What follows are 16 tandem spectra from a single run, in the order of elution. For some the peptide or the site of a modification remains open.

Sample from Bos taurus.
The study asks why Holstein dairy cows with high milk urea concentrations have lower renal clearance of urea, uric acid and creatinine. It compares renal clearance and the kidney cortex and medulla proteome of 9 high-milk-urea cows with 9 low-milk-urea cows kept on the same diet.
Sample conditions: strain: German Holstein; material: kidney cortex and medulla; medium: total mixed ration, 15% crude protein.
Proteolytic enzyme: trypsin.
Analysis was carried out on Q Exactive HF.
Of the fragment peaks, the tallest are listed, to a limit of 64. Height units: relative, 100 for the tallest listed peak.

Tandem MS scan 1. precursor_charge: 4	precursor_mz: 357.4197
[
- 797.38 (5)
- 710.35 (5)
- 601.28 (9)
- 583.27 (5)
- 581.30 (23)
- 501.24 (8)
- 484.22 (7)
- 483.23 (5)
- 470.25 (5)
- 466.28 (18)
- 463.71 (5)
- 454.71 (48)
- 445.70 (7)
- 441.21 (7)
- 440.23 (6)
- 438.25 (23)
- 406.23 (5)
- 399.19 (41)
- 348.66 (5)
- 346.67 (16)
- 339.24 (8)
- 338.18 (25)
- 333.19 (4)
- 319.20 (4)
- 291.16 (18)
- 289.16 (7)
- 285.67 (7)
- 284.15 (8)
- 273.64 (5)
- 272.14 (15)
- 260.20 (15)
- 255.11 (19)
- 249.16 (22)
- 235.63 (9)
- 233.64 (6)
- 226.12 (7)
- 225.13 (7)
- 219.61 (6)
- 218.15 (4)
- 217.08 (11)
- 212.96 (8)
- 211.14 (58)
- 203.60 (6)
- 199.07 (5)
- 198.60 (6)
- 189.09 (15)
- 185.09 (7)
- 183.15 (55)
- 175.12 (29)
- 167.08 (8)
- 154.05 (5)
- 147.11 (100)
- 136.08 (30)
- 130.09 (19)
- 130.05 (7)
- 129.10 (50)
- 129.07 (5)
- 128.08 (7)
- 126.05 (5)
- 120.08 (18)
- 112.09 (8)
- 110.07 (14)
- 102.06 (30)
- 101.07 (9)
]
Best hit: unassigned

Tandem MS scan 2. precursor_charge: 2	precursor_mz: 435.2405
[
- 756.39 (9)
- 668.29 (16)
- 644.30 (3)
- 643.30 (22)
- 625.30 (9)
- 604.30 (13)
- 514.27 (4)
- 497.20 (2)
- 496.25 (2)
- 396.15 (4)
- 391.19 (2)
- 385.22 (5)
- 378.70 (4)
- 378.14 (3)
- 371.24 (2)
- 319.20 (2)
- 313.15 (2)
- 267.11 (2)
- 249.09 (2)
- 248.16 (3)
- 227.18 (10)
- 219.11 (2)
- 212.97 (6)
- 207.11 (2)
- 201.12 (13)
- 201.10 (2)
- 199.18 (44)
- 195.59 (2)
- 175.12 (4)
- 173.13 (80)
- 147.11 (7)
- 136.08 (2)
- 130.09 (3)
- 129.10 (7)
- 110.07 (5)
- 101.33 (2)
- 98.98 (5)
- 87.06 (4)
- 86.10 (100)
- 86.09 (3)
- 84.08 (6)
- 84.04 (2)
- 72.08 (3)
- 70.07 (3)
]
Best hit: LLEEHTK
Confidence in the match: very likely
Protein: B-cell receptor-associated protein (BCAP31, Q5E9F1); Residues whose order the peaks leave open: none
Fragment matches: 147.11 y1 | 248.16 y2 | 385.22 y3 | 514.27 y4 | 643.30 y5 | 756.39 y6 | 378.70 y6(2+) | 227.18 b2 | 129.10 y1-H2O | 130.09 y1-NH3 | 496.25 y4-H2O | 625.30 y5-H2O | 313.15 y5-H2O(2+) | 199.18 a2 | 267.11 int(EH) | 396.15 int(EEH) | 497.20 int(EEHT) | 84.04 Imm-E-H2O | 84.08 Imm-K-NH3 | 86.10 Imm-L/I | 110.07 Imm-H

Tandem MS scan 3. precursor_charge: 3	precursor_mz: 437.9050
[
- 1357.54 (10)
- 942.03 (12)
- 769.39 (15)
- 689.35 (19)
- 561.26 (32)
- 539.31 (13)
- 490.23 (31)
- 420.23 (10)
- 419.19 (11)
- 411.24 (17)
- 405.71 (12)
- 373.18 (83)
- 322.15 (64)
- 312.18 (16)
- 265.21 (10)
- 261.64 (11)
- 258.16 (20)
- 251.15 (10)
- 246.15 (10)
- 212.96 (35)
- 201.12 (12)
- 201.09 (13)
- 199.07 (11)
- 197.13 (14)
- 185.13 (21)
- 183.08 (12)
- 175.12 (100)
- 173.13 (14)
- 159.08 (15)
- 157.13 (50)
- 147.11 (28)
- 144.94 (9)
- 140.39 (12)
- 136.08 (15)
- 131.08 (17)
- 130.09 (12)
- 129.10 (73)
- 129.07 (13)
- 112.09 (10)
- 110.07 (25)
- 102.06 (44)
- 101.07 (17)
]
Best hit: KVDTVTEQVHR
Confidence in the match: very likely
Protein: Dystonin (DST, A0AAA9SCC2); Residues whose order the peaks leave open: K1-V5, T6-E7
Fragment matches: 175.12 y1 | 312.18 y2 | 411.24 y3 | 539.31 y4 | 769.39 y6 | 261.64 y4-NH3(2+) | 101.07 Imm-Q | 102.06 Imm-E | 110.07 Imm-H | 112.09 Imm-R-NH3

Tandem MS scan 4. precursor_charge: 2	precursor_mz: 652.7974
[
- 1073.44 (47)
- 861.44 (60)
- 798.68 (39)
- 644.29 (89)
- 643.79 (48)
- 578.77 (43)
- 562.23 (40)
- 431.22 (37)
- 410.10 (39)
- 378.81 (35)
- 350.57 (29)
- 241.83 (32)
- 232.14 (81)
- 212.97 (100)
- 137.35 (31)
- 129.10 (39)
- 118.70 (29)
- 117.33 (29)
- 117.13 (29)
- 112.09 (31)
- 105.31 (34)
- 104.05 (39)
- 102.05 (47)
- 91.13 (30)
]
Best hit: not identified

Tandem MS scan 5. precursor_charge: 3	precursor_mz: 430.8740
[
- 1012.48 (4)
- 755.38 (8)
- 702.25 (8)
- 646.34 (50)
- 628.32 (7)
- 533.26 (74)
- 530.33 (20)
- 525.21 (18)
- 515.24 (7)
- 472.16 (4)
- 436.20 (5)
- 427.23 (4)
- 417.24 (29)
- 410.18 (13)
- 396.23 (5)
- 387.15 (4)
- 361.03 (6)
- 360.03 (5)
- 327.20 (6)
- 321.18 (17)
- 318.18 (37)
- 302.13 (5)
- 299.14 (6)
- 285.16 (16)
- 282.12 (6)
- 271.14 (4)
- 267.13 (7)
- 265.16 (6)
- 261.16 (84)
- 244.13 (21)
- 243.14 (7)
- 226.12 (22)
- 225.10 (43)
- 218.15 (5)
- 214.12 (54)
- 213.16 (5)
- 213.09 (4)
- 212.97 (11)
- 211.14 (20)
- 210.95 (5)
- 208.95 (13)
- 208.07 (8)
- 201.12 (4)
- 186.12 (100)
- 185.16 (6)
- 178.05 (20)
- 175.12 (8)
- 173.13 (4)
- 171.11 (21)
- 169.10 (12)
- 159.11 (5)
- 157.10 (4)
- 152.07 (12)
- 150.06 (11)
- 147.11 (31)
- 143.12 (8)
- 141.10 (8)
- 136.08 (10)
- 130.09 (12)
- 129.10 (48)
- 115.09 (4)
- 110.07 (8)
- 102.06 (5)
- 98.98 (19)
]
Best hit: unassigned
Seems to contain ions of: NVIPDSSK, charge 2, m/z 430.23; its peaks: 147.11 y1 | 214.12 b2 | 321.18 y3 | 327.20 b3 | 436.20 y4 | 533.26 y5 | 646.34 y6

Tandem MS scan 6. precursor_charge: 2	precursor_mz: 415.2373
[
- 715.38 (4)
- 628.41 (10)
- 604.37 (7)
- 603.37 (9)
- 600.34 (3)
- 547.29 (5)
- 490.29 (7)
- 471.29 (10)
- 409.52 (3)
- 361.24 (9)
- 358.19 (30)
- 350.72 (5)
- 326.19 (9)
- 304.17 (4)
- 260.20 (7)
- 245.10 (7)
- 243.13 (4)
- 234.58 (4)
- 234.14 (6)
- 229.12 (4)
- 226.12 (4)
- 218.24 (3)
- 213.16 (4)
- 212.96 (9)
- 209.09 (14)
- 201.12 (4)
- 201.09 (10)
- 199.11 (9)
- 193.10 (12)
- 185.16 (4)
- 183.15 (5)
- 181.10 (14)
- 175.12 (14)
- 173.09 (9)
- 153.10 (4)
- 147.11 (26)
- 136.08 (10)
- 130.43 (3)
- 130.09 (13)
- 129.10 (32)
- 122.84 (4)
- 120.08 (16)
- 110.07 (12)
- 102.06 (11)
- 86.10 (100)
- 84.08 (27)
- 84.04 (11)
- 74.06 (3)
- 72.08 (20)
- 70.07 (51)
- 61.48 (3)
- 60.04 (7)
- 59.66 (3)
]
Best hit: unassigned

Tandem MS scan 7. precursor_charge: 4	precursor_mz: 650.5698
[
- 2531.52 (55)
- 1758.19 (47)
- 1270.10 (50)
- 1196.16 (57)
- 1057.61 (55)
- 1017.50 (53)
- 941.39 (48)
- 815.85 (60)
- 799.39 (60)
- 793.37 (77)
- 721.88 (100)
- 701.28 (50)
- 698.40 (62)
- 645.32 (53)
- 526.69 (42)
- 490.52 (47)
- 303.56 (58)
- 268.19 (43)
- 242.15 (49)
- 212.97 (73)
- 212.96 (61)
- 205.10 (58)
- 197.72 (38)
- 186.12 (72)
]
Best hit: not identified

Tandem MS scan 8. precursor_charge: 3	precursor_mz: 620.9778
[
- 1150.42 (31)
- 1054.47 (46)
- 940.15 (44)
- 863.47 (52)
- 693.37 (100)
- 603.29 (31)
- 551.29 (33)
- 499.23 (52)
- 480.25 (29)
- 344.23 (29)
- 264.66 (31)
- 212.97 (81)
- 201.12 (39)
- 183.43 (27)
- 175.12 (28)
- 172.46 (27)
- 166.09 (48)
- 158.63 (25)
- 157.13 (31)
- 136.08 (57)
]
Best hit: no confident match

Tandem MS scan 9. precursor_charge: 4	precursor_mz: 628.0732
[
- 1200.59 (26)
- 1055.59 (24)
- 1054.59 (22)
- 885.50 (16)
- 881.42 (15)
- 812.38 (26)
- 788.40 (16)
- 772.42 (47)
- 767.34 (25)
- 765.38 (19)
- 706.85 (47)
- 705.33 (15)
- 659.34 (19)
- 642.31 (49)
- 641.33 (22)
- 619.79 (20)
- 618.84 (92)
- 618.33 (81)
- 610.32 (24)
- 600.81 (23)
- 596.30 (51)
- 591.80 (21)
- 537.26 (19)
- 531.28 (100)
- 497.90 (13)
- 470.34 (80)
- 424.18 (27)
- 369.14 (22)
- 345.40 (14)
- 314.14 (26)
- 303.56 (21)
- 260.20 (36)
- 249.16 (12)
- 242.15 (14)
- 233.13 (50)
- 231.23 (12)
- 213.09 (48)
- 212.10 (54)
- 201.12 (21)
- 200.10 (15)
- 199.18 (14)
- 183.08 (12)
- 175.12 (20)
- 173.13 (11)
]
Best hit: unknown

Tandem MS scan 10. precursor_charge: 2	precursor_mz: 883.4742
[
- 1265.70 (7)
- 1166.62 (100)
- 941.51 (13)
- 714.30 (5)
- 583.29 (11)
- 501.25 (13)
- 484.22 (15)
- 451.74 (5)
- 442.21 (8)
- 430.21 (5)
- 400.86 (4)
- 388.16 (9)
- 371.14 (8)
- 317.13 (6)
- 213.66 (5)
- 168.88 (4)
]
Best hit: no confident match

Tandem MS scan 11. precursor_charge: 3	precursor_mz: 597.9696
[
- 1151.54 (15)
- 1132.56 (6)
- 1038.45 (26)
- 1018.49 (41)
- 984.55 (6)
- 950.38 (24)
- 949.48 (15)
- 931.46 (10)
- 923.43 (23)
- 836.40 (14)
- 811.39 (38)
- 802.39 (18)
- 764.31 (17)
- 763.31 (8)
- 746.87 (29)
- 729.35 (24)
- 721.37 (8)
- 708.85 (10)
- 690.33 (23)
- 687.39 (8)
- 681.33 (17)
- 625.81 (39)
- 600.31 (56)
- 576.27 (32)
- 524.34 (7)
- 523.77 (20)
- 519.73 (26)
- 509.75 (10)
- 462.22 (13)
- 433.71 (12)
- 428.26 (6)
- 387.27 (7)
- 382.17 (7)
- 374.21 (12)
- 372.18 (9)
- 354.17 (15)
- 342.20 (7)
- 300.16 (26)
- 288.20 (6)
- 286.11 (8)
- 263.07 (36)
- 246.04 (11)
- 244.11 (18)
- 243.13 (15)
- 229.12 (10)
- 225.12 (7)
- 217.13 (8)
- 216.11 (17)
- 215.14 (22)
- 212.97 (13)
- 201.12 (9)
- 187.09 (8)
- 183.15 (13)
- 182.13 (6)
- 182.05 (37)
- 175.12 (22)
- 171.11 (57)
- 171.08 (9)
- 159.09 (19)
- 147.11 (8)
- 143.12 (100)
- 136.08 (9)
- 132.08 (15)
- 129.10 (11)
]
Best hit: none found

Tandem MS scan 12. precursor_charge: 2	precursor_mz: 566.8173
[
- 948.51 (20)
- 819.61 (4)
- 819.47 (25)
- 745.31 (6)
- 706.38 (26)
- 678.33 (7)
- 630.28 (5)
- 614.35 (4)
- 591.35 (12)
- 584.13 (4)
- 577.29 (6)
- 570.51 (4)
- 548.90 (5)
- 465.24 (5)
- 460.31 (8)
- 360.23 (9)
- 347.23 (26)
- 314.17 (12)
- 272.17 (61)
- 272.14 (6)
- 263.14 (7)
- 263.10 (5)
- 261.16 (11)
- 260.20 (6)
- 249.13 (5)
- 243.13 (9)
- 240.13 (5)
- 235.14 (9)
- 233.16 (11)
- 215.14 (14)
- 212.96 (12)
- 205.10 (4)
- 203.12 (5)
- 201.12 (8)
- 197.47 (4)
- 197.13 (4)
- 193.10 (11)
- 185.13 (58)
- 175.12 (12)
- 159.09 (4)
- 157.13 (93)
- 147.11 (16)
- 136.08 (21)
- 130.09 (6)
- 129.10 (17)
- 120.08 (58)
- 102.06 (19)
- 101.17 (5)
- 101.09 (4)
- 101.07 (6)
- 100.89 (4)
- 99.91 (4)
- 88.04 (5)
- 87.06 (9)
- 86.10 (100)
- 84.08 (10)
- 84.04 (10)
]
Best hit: IAIEDPFSIK
Confidence in the match: likely
Lower-ranked matches: IAEIDPFSIK (long shot)
Fragment matches (best match): 147.11 y1 | 260.20 y2 | 347.23 y3 | 591.35 y5 | 706.38 y6 | 948.51 y8 | 185.13 b2 | 129.10 y1-H2O | 130.09 y1-NH3 | 157.13 a2 | 201.12 int(SI) | 215.14 int(IE-CO) | 243.13 int(IE) | 314.17 int(AIE) | 84.04 Imm-E-H2O | 84.08 Imm-K-NH3 | 86.10 Imm-L/I | 88.04 Imm-D | 102.06 Imm-E | 120.08 Imm-F

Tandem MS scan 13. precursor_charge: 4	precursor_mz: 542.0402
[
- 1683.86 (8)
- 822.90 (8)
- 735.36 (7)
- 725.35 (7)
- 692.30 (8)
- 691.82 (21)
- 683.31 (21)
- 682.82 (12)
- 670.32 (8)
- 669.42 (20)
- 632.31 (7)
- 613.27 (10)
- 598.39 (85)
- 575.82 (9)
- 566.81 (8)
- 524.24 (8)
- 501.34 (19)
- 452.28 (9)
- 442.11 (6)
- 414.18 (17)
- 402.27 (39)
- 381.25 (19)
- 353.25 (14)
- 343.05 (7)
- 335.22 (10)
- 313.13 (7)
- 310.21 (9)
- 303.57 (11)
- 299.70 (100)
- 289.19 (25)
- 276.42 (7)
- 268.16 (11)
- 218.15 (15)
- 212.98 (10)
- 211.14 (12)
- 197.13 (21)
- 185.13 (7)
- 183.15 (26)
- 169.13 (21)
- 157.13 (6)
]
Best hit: unknown

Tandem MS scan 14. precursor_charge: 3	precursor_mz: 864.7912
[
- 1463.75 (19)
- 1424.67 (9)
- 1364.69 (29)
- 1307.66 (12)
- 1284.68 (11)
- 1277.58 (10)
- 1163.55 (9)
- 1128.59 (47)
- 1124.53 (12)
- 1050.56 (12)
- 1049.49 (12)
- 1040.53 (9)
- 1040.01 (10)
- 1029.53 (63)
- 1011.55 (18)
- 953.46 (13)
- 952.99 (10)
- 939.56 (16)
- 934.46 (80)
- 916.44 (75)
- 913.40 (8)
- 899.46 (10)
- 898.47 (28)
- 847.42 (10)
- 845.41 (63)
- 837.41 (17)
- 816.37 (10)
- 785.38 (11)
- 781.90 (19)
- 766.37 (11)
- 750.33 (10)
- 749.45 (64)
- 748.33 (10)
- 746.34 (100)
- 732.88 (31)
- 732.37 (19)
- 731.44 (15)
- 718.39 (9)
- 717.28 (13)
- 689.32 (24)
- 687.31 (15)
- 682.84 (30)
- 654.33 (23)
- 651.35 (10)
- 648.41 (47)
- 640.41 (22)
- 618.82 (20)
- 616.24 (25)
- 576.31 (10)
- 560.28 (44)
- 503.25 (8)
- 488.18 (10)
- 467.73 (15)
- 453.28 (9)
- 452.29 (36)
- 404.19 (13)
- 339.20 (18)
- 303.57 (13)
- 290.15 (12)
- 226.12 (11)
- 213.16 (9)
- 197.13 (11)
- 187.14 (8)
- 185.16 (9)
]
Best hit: unknown

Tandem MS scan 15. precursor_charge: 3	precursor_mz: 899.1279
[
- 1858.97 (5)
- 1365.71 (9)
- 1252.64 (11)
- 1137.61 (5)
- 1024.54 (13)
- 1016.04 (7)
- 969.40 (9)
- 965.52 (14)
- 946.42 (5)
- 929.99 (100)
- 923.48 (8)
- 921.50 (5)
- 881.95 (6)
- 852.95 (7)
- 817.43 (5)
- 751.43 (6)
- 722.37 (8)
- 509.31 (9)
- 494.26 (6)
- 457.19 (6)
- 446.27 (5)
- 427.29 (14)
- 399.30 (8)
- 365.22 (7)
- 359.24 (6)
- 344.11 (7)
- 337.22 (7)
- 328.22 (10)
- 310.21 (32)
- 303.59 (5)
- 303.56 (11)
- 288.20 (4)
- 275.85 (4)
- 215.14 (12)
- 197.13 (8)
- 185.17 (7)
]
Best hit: not identified

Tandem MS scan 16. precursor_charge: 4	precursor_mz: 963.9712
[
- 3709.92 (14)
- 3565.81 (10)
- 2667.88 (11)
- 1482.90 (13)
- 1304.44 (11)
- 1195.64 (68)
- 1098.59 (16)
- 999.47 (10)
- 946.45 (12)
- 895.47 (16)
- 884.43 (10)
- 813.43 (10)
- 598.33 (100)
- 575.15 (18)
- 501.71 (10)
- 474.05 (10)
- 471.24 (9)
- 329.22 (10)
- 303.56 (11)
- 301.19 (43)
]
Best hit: no peptide assigned